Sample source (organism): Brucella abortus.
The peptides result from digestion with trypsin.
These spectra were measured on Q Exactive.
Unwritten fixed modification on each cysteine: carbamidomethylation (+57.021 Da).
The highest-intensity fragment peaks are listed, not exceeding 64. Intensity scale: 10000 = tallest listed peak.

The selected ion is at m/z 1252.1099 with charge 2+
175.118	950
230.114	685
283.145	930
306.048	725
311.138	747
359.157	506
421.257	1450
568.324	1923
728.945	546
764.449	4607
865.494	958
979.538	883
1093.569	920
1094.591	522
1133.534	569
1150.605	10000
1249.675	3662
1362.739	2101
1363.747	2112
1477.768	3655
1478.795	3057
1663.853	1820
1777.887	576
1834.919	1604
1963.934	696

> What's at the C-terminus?
Arginine, i.e. R.

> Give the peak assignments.
175.118: y1
230.114: int(TQ)
283.145: a2
311.138: b2
359.157: int(TQE)
421.257: y3
568.324: y4
764.449: y6
865.494: y7
979.538: y8
1093.569: y9
1150.605: y10
1249.675: y11
1362.739: y12
1363.747: y12+i
1477.768: y13
1663.853: y14
1777.887: y15
1834.919: y16
1963.934: y17

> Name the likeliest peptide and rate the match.
#1 FYTQEGNWDLVGNNTPVFFVR (99%)

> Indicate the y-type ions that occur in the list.
y1, y3, y4, y6, y7, y8, y9, y10, y11, y12, y13, y14, y15, y16 and y17.